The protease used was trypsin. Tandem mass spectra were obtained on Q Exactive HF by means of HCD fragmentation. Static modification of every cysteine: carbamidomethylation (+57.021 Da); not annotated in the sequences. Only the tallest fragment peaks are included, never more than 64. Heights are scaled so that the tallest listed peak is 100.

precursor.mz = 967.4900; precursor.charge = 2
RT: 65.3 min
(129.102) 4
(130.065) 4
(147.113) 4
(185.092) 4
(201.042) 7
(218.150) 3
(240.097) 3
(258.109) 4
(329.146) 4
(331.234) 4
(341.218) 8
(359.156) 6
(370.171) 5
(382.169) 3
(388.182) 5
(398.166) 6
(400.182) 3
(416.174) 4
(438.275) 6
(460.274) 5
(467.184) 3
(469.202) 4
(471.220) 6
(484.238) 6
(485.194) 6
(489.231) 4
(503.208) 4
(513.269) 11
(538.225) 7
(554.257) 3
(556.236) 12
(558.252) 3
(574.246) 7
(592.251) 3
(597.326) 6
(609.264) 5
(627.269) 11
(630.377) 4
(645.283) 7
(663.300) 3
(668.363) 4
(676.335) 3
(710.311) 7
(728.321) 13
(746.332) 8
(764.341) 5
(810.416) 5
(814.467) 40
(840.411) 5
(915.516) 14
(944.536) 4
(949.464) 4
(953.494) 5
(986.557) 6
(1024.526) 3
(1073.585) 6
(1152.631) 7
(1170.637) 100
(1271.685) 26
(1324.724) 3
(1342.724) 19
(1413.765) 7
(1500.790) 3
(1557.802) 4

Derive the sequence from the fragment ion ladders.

The precursor m/z of 967.4900 at charge 2+ translates to a neutral mass of 1932.965 Da.

Here is the y series, read from the C-terminus and starting from water plus a proton (19.018):
y1 147.113: +128.095 = K
y2 218.150: +71.037 = A
y3 331.234: +113.084 = L/I
y4 460.274: +129.040 = E
y6 630.377: +170.103 = a gap (could be A + V, or G + L/I, in either order)
y8 814.467: +184.090 = a gap (could be P + S, in either order)
y9 915.516: +101.049 = T
y10 986.557: +71.041 = A
y11 1073.585: +87.028 = S
y12 1170.637: +97.052 = P
y13 1271.685: +101.048 = T
y14 1342.724: +71.039 = A
y15 1413.765: +71.041 = A
y16 1500.790: +87.025 = S
y17 1557.802: +57.012 = G
What is left from the last y ion to MH+: 376.17 = a stretch of undetermined residues

b ions: N-terminus first, starting mass one proton (1.007):
b? 592.251: +591.244 = a stretch of undetermined residues
b? 663.300: +71.049 = A
b? 764.341: +101.041 = T

Together the steps give <376.17>GSAATPSAT<184.090><170.103>ELAK, with each open stretch written as its mass. L = Leu or Ile.

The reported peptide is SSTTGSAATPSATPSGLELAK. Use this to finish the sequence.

- SSTT: calculated 376.159, observed 376.17
- PS: calculated 184.085, observed 184.090
- GL: calculated 170.106, observed 170.103
Peptide mass: 1932.964 Da (calculated).

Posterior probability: 99%
Annotated peaks: 129.102 (y1-H2O), 147.113 (y1), 185.092 (int(PS)), 218.150 (y2), 258.109 (b3-H2O), 331.234 (y3), 359.156 (b4-H2O), 416.174 (b5-H2O), 460.274 (y4), 484.238 (int(PSGLE)), 503.208 (b6-H2O), 574.246 (b7-H2O), 592.251 (b7), 597.326 (int(PSGLEL)), 630.377 (y6), 645.283 (b8-H2O), 663.300 (b8), 746.332 (b9-H2O), 764.341 (b9), 814.467 (y8), 915.516 (y9), 986.557 (y10), 1073.585 (y11), 1152.631 (y12-H2O), 1170.637 (y12), 1271.685 (y13), 1324.724 (y14-H2O), 1342.724 (y14), 1413.765 (y15), 1500.790 (y16), 1557.802 (y17)